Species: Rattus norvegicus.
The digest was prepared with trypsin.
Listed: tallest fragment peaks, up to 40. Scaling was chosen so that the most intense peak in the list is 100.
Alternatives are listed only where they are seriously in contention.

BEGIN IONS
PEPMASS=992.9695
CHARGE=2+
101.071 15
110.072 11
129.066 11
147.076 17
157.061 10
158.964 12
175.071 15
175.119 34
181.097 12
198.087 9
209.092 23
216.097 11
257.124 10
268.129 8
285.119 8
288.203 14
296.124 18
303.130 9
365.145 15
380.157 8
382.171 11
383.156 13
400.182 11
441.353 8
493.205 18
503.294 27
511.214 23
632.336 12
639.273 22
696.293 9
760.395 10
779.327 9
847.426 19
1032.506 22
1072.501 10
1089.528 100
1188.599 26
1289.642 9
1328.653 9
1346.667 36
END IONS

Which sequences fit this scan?
(-17.03)-QPSSQQGTVGGQSQESQLR
Posterior probability: 99%

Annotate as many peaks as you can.
101.071 → immonium Q
147.076 → SS-CO internal
157.061 → SS-H2O internal
175.071 → SS internal
175.119 → y1
181.097 → a2
198.087 → SQ-H2O internal
209.092 → b2
216.097 → SQ internal
257.124 → QQ internal
268.129 → a3
285.119 → SSQ-H2O internal
288.203 → y2
296.124 → b3
303.130 → SSQ internal
365.145 → b4-H2O
383.156 → b4
400.182 → PSSQ internal
493.205 → b5-H2O
503.294 → y4
511.214 → b5
632.336 → y5
639.273 → b6
696.293 → b7
760.395 → y6
779.327 → b8-H2O
847.426 → y7
1032.506 → y9
1072.501 → y10-NH3
1089.528 → y10
1188.599 → y11
1289.642 → y12
1328.653 → y13-H2O
1346.667 → y13